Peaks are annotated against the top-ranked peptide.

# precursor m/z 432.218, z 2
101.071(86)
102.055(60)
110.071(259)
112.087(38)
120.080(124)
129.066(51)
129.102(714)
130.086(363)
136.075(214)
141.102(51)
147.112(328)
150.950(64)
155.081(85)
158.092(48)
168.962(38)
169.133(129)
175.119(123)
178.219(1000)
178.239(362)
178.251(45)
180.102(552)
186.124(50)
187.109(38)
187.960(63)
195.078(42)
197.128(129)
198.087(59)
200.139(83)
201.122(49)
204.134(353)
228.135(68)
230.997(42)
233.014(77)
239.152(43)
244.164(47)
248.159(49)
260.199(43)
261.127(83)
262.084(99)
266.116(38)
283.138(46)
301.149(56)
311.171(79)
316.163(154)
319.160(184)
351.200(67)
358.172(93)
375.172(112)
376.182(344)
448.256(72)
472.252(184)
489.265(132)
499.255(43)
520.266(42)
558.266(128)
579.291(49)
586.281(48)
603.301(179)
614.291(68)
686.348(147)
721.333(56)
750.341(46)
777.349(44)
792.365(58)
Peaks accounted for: 147.11 y1, 204.13 y2, 319.16 y3, 376.18 y4, 489.27 y5, 603.30 y6, 750.34 y7, 261.13 b2, 375.17 b3, 129.10 y1-H2O, 130.09 y1-NH3, 186.12 y2-H2O, 187.11 y2-NH3, 301.15 y3-H2O, 358.17 y4-H2O, 586.28 y6-NH3, 686.35 y7-CH4SO, 197.13 b2-CH4SO, 311.17 b3-CH4SO
Candidates:
* LM[+15.9949]NLGN[+0.9840]GK (prob. 0.99)
Theoretical neutral mass: 862.4219 Da
Explained intensity: 40%
Cleavages seen: 7 of 7
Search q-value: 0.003

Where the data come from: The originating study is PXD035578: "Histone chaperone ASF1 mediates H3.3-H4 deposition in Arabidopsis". The biological material was derived from Arabidopsis thaliana. Sample conditions: strain: Col-0; method: IP-MS, 140 min gradient, Orbitrap. Protein digestion was performed with trypsin. Ion dissociation was performed by HCD.